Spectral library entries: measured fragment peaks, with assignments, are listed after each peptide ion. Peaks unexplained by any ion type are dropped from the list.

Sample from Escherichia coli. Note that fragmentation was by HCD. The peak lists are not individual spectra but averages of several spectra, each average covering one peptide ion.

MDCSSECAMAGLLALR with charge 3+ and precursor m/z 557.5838
143.118 → 95 <int. GL-CO>
158.093 → 66 <y1-NH3>
171.113 → 54 <int. GL>
175.120 → 321 <y1>
242.151 → 76 <int. AGL>
271.177 → 88 <y2-NH3>
284.198 → 58 <int. GLL>
288.204 → 122 <y2>
342.217 → 62 <y3-NH3>
359.242 → 406 <y3>
472.326 → 574 <y4>
585.411 → 167 <y5>
635.180 → 55 <b6-H2O>
642.432 → 1000 <y6>
653.192 → 157 <b6>
713.469 → 982 <y7>
844.510 → 139 <y8>
915.542 → 45 <y9>
ID confidence: secure, 99%